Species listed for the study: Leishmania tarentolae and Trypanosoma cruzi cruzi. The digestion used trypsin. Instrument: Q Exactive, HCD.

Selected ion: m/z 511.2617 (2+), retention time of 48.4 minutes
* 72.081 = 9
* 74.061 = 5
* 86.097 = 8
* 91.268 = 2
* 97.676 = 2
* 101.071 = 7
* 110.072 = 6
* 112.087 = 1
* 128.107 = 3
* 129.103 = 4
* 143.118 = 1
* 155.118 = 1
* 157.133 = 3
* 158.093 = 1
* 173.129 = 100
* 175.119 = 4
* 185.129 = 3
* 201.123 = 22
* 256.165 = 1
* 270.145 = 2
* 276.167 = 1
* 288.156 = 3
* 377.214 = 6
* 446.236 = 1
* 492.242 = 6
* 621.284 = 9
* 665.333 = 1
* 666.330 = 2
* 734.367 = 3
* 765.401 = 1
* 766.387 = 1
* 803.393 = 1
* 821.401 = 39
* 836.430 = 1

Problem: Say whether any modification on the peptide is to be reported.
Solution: No reportable modification.

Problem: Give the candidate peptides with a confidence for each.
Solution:
* TVSLEDTTR (confident)

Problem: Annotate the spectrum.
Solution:
- Imm-V, 72.081
- a1, 74.061
- Imm-L/I, 86.097
- Imm-R-NH3, 112.087
- y1-NH3, 158.093
- a2, 173.129
- y1, 175.119
- b2, 201.123
- b3-H2O, 270.145
- y2, 276.167
- b3, 288.156
- y3, 377.214
- y4, 492.242
- y5, 621.284
- y6, 734.367
- y7-H2O, 803.393
- y7, 821.401

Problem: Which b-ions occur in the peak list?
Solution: b2 and b3.

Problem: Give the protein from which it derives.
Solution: Uncharacterized protein (LtaPh_2316300, A0A640KGG8, Leishmania tarentolae), residues 110 to 118.

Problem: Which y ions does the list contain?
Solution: y1, y2, y3, y4, y5, y6 and y7.

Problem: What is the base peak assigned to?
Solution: At m/z 173.129 the ion is a2, which denotes the first 2 residues (TV), charge 1+, minus CO.